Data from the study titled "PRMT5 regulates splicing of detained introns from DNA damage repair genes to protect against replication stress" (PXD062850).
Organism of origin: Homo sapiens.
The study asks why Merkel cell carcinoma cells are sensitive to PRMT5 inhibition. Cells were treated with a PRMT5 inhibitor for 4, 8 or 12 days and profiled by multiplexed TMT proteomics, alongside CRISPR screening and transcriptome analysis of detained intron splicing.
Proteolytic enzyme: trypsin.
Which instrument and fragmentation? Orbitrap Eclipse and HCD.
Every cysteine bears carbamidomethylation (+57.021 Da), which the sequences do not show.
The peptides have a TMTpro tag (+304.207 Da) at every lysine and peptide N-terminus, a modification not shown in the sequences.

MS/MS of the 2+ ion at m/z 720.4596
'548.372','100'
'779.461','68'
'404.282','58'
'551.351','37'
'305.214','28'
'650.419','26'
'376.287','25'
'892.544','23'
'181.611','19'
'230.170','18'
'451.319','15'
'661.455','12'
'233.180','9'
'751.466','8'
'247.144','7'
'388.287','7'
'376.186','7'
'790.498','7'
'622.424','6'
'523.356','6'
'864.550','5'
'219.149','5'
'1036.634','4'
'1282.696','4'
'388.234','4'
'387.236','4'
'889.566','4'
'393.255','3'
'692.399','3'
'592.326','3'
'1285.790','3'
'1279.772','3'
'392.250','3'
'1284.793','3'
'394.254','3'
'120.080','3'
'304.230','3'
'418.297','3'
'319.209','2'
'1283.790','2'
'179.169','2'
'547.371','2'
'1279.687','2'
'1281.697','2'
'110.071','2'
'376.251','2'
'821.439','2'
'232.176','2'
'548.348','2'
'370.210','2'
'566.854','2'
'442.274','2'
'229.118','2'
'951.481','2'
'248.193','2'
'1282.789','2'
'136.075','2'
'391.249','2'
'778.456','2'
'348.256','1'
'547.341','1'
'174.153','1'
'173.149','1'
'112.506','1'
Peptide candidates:
1. VFVEIPK (confidence 0.99)
Chemical formula: C57[13C]14H116N10[15N]4O16; Mass error: +0.1 ppm; Intensity explained: 77%; Species: Homo sapiens; Neutral mass: 1438.905 Da
Fragment assignments:
ion	m/z
y1	451.319
y2	548.372
y3	661.455
y4	790.498
y5	889.566
y6	1036.634
b1	404.282
b2	551.351
b3	650.419
b4	779.461
b5	892.544
y4-NH3^2	387.236
a1	376.287
a2	523.356
a3	622.424
a4	751.466
a5	864.550
internal FV-CO	219.149
internal VE	229.118
internal FV	247.144
internal FVE	376.186
imm. F	120.080
whole tag	305.214